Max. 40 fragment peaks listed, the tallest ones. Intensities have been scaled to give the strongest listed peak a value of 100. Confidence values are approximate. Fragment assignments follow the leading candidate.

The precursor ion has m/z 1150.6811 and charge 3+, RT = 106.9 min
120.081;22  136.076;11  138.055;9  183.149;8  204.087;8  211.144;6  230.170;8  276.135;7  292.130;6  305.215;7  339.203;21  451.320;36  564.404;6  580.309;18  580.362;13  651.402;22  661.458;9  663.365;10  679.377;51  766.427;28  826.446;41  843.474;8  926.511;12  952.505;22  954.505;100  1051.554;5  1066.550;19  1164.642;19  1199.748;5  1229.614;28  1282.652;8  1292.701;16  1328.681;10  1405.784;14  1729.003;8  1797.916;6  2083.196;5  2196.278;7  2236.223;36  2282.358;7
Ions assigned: 120.081: F immonium, 136.076: Y immonium, 305.215: cleaved tag, 451.320: y1, 1199.748: b5, 1729.003: b10, 2083.196: b14, 2196.278: b15
Leading candidate: (+304.21)-AMIFK(+304.21)PSPFTPVSALLLAEIYTK(+304.21)
P(correct): 60%
Competing matches: none in contention

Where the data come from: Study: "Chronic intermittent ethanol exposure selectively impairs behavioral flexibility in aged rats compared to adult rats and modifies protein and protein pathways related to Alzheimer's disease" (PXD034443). This one is from Rattus norvegicus. Recorded for this sample: material: hippocampus; time: young adult (8 weeks old at start); tmt mix: ethanol gavage and water gavage rats; fraction: 8. For digestion, trypsin was used. Source instrument: Q Exactive HF.